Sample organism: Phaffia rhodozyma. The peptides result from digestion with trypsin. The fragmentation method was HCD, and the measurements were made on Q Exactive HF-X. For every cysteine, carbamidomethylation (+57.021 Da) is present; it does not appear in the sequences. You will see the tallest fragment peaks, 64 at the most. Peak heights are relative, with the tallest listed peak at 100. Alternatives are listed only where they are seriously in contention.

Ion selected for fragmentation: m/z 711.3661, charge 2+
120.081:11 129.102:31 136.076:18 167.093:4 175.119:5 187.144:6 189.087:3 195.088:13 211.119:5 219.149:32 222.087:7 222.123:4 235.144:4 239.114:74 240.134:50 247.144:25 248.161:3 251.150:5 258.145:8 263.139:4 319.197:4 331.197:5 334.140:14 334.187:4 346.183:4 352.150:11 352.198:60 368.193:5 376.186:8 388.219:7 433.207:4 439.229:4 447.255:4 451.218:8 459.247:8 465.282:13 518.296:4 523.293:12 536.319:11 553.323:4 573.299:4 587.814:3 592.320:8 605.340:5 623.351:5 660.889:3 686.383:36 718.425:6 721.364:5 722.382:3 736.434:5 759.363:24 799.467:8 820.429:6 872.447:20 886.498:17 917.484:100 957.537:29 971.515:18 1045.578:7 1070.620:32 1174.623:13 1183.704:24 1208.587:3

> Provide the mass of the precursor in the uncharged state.
Neutral mass = 2 × (m/z − 1.00728) = 1420.718 Da.

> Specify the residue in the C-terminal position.
Lysine [K].

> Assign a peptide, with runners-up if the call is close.
TSYVVLGENAGPSK
P(correct): 99%
Next best: n/a

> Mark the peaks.
129.10	y1-H2O
136.08	Y immonium
189.09	b2
331.20	y3
334.14	b3-H2O
352.15	b3
388.22	y4
433.21	b4-H2O
451.22	b4
573.30	y6
759.36	y8
872.45	y9
971.52	y10
Further peaks fit a co-eluting peptide: FVEKPVEFVGNR (2+, m/z 710.88): y1 175.12, b2 247.14, y3 346.18, b3 376.19, y5 592.32, y6 721.36, y7 820.43, y8 917.48, y9 1045.58, y10 1174.62